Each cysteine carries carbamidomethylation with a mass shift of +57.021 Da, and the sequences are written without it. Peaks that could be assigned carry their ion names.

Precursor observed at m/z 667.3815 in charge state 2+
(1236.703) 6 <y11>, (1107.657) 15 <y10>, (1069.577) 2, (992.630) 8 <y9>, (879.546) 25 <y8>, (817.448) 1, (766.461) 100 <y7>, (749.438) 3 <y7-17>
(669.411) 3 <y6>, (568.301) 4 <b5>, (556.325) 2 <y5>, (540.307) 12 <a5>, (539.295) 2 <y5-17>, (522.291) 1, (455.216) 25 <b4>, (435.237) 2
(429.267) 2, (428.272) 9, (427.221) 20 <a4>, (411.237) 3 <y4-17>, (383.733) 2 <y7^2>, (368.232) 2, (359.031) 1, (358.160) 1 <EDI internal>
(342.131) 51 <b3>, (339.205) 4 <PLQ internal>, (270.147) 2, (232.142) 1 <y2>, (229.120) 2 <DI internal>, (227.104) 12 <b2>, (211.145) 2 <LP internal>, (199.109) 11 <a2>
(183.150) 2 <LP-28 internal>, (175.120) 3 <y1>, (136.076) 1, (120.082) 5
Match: PEDILPLQPVGR
Probability: 99%
PTMs: none | Mass error: +6.2 ppm | Matched intensity: 92% | Bonds covered: 9 of 11 | Measured neutral mass: 1332.748 Da | Residues whose order the peaks leave open: Q8-V10

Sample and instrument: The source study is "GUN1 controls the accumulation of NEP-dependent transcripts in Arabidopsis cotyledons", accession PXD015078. The sample was prepared from Arabidopsis thaliana. Sample details: strain: Col-0; genotype: wild type; material: seedlings (cotyledons); treatment: none (no lincomycin); time: 6 days after sowing; extract: soluble protein fraction. The proteins were cleaved with trypsin. MS used: Q Exactive.